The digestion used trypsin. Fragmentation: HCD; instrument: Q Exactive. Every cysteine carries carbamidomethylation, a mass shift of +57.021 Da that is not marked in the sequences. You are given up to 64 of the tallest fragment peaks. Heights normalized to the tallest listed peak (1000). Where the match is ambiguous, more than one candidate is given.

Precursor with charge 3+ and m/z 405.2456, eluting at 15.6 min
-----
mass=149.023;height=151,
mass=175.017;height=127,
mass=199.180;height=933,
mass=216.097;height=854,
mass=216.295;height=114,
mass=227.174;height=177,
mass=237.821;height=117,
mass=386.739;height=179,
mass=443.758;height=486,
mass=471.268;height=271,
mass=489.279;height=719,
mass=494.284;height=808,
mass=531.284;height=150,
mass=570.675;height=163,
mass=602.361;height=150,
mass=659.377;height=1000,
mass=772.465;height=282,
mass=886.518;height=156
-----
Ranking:
* LLTNLGLGERK | 0.99
Elemental formula: C53H96N16O16 | Share of listed intensity explained: 88% | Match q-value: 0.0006 | Measured neutral mass: 1212.715 Da
Interpreted peaks:
* 659.377 = y6
* 199.180 = a2
* 216.097 = int. TN
* 494.284 = y9++
* 489.279 = y4
* 443.758 = y8++
* 772.465 = y7
* 471.268 = y4-H2O
* 386.739 = y7++
* 227.174 = b2
* 886.518 = y8
* 602.361 = y5